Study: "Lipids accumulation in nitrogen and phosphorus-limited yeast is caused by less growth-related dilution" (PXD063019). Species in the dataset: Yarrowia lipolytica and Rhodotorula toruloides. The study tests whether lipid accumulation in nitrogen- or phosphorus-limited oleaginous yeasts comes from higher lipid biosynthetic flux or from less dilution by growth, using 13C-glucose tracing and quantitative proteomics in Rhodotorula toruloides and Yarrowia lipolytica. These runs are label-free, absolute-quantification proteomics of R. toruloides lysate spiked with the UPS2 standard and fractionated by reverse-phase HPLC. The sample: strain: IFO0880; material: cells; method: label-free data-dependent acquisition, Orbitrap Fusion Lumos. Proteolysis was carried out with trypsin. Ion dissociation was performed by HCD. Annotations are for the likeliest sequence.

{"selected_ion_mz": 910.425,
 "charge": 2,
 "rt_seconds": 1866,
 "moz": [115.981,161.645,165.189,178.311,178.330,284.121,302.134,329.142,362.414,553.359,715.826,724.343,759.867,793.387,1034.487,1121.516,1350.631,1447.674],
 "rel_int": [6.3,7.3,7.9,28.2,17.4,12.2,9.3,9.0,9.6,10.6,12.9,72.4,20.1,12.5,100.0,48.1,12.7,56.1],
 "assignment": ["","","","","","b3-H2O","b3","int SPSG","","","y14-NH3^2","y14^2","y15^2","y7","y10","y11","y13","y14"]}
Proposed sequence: ATEAPTQSPSGPTAAYDR (high, 90%)
Formula: C76H118N22O30
Theoretical neutral mass: 1818.8384 Da
Bonds covered: 6 of 17
Order taken from the database: A1-E3, T6-Q7, P9-G11, P12-R18